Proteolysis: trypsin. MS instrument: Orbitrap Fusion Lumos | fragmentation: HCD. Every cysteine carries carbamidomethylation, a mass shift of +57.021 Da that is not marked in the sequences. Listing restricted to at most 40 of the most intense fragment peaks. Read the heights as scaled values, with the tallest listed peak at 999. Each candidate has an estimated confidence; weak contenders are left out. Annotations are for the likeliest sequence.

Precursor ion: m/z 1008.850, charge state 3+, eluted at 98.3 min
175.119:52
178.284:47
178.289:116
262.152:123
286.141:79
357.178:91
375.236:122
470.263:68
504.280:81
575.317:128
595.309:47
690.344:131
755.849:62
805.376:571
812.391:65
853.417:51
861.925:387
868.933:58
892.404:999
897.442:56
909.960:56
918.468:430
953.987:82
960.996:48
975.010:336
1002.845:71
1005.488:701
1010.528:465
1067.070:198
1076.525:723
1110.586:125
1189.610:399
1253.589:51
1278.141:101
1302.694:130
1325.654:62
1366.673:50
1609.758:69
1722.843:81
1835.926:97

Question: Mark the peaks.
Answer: 175.119: y1, 262.152: y2, 286.141: b3, 357.178: b4, 375.236: y3, 470.263: b5, 504.280: y4, 575.317: y5, 595.309: y11(2+), 690.344: y6, 805.376: y7, 853.417: b16-17(2+), 861.925: b16(2+), 892.404: y8, 909.960: b17-17(2+), 918.468: b17(2+), 975.010: b18(2+), 1002.845: precursor-18(3+), 1005.488: y9, 1010.528: b19(2+), 1067.070: b20(2+), 1076.525: y10, 1110.586: b21(2+), 1189.610: y11, 1278.141: y23(2+), 1302.694: y12, 1325.654: b25(2+), 1366.673: b13, 1609.758: b15, 1722.843: b16, 1835.926: b17

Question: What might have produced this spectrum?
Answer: VDAAIEESVIAHMNELLIALSDDAELSR - 99%